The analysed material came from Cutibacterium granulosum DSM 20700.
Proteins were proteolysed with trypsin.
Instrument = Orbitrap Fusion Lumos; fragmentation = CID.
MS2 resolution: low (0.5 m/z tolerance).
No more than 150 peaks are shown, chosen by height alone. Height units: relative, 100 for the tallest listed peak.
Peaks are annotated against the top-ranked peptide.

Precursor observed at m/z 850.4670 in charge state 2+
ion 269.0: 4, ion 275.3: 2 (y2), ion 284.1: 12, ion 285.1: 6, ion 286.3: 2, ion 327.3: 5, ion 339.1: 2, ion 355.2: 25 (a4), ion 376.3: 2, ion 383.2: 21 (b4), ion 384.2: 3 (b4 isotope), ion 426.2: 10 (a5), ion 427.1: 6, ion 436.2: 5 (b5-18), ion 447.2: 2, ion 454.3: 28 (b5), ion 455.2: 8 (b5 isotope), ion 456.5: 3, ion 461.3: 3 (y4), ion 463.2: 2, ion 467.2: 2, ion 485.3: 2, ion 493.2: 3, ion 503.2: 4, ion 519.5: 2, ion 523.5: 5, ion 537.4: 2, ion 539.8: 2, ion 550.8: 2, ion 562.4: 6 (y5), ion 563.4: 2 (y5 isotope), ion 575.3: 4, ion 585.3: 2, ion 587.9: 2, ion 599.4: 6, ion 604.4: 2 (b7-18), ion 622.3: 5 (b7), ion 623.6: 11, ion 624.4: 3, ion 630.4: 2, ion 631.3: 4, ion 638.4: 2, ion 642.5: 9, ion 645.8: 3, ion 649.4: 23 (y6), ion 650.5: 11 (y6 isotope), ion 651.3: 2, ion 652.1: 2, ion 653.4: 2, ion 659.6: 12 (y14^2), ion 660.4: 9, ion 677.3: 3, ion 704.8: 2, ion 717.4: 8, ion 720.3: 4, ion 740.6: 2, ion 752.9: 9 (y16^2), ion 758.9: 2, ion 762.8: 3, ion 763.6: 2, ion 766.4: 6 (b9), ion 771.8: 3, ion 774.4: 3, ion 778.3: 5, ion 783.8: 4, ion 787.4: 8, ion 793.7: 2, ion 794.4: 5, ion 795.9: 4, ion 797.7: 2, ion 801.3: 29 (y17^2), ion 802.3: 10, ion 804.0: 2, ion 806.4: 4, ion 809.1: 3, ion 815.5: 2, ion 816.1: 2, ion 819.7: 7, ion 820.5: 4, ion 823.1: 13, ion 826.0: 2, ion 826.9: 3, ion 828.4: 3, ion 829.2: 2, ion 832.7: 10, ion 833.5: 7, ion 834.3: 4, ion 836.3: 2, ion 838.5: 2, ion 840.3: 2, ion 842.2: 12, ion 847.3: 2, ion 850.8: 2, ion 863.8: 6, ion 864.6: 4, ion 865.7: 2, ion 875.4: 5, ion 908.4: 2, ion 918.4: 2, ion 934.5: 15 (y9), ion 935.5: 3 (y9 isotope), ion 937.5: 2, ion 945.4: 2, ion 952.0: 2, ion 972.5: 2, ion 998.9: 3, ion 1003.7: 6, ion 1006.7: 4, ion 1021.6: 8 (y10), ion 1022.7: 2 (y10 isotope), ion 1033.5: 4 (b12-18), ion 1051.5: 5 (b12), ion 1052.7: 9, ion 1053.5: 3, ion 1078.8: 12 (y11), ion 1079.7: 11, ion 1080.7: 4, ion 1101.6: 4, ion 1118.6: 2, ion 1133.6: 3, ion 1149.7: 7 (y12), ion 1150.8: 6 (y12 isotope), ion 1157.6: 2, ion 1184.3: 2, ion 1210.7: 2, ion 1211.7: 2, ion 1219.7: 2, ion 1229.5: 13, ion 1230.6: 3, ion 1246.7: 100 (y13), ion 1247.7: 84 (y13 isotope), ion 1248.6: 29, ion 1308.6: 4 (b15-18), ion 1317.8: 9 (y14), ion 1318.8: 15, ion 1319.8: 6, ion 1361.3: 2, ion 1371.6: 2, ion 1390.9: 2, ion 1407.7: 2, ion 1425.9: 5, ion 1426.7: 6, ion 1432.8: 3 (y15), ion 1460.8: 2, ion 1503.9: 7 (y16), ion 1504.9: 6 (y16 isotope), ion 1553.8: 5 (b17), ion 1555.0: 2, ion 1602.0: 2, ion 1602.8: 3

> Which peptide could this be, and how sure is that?
1. VPADAPAGSATISTSVKK 99%

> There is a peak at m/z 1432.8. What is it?
m/z 1432.8, ion y15, the last 15 residues (DAPAGSATISTSVKK), charge 1+.

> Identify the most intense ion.
The ion observed at m/z 1246.7 is y13. It represents the last 13 residues (PAGSATISTSVKK), charge 1+.

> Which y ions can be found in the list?
y2, y4, y5, y6, y9, y10, y11, y12, y13, y14, y15, y16 and y17.